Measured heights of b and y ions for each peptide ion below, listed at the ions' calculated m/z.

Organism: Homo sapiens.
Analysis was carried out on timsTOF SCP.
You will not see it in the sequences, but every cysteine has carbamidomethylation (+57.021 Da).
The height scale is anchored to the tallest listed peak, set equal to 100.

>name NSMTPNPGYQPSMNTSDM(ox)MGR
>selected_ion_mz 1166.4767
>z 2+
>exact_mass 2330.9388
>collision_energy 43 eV
#mass	Relative	assignment
434.170	100	b4
645.266	71	b6
962.404	18	b9
1242.491	51	y11
1405.588	32	b13

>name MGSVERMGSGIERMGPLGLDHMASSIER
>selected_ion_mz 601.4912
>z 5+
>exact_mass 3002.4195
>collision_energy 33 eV
#mass	Relative	assignment
304.162	69	y2
417.246	9	y3
496.718	55	b10^2
504.278	40	y4
579.782	87	y10^2
591.310	30	y5
660.313	52	b6
662.347	85	y6
695.832	83	b13^2
793.387	100	y7
838.389	53	b16^2
923.442	49	b18^2

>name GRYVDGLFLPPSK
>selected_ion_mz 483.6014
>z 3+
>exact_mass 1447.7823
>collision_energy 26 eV
#mass	Relative	assignment
234.145	49	y2
331.198	48	y3
428.250	100	y4
476.262	53	b4
541.334	20	y5
591.289	42	b5
648.310	14	b6
688.403	30	y6
761.394	26	b7
908.462	33	b8